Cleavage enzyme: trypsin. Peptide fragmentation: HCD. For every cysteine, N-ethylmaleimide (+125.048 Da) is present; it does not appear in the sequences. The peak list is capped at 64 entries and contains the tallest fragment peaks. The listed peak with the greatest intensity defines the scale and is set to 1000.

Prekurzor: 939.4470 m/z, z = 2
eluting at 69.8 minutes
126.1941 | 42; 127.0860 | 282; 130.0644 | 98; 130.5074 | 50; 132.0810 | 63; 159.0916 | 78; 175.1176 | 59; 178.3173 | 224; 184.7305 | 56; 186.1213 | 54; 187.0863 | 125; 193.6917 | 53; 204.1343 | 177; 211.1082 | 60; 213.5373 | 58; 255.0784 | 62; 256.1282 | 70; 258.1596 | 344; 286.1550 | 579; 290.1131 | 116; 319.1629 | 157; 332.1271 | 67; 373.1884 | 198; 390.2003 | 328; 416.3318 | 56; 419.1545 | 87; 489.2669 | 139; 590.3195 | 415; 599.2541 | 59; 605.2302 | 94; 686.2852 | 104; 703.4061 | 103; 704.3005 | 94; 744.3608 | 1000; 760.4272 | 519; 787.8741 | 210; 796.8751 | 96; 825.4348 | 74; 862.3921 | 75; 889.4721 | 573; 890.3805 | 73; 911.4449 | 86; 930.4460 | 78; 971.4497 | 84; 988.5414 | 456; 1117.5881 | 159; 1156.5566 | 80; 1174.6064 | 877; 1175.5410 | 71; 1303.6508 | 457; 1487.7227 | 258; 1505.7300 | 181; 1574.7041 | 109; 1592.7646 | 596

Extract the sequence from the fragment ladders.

The precursor's neutral mass is 1876.879 Da, given m/z 939.4470 and charge 2+.

For the y series, read from the C-terminus and start from water plus a proton (19.018):
y2 204.1343: +185.1165 = tentatively G + K, order unknown
y3 319.1629: +115.0286 = D
y4 390.2003: +71.0374 = A
y5 489.2669: +99.0666 = V
y6 590.3195: +101.0526 = T
y7 703.4061: +113.0866 = L/I
y8 760.4272: +57.0211 = G
y9 889.4721: +129.0449 = E
y10 988.5414: +99.0693 = V
y11 1117.5881: +129.0467 = E
y12 1174.6064: +57.0183 = G
y13 1303.6508: +129.0444 = E
y? 1505.7300: +202.0792 = tentatively A + M, or T + T, order unknown
y? 1592.7646: +87.0346 = S
Difference between MH+ and the last y ion: 285.12 = an unread stretch

b series, N-terminal residue first, counted from a proton (1.007):
b2 286.1550: +285.1477 = tentatively E + R, or V + W, order unknown
b3 373.1884: +87.0334 = S
b? 704.3005: +331.1121 = an unread stretch
b? 890.3805: +186.0800 = tentatively W, or A + D, or E + G, order unknown

Partial sequence: (285.1477 Da)S(202.0792 Da)EGEVEGLTVAD(185.1165 Da). Any L could be I.

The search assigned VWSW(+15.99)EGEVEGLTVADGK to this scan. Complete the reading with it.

Gap 285.1477 -> VW (285.148)
Gap 202.0792 -> W(+15.99) (202.074)
Gap 185.1165 -> GK (185.116)
Its calculated mass is 1876.884 Da, and the precursor gives 1876.879.

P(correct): 0.90
Peaks accounted for: 159.0916 [immonium W]; 204.1343 [y2+]; 258.1596 [a2+]; 286.1550 [b2+]; 319.1629 [y3+]; 332.1271 [int. W(+15.99)E]; 373.1884 [b3+]; 390.2003 [y4+]; 489.2669 [y5+]; 590.3195 [y6+]; 686.2852 [b5-H2O+]; 703.4061 [y7+]; 704.3005 [b5+]; 744.3608 [y14-H2O++]; 760.4272 [y8+]; 787.8741 [y15-H2O++]; 796.8751 [y15++]; 889.4721 [y9+]; 890.3805 [b7+]; 930.4460 [precursor-H2O++]; 971.4497 [b8-H2O+]; 988.5414 [y10+]; 1117.5881 [y11+]; 1174.6064 [y12+]; 1303.6508 [y13+]; 1487.7227 [y14-H2O+]; 1505.7300 [y14+]; 1592.7646 [y15+]